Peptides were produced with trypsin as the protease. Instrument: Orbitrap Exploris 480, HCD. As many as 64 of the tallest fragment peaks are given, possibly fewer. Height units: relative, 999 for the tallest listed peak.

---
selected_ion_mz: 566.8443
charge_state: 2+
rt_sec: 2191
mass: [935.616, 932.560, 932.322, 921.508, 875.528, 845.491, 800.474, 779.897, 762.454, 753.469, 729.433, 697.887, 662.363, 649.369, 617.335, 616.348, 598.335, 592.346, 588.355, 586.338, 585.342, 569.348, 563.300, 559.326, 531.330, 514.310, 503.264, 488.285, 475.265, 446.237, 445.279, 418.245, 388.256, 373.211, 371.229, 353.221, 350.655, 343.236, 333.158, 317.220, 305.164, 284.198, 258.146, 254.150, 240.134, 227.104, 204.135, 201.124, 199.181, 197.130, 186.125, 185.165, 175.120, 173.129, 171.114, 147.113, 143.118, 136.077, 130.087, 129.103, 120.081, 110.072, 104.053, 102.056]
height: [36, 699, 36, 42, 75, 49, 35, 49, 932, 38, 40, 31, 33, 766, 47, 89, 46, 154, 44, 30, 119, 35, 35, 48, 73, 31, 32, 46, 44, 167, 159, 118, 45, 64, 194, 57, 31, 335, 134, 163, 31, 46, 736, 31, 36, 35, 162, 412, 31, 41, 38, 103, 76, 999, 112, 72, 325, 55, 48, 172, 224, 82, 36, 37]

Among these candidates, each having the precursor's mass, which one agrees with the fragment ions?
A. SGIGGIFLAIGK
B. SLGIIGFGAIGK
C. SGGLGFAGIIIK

Answer: B, SLGIIGFGAIGK. Count of matched b and y ions: 6 for A, 12 for B and 1 for C.

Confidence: almost certain
Annotated peaks: 120.081 is Imm-F; 129.103 is y1-H2O+; 130.087 is y1-NH3+; 143.118 is internal LG-CO; 147.113 is y1+; 171.114 is internal LG; 173.129 is a2+; 186.125 is y2-H2O+; 201.124 is b2+; 204.135 is y2+; 240.134 is b3-H2O+; 258.146 is b3+; 284.198 is internal LGI; 317.220 is y3+; 333.158 is internal GFGA; 343.236 is a4+; 353.221 is b4-H2O+; 371.229 is b4+; 388.256 is y4+; 445.279 is y5+; 592.346 is y6+; 649.369 is y7+; 762.454 is y8+; 932.560 is y10+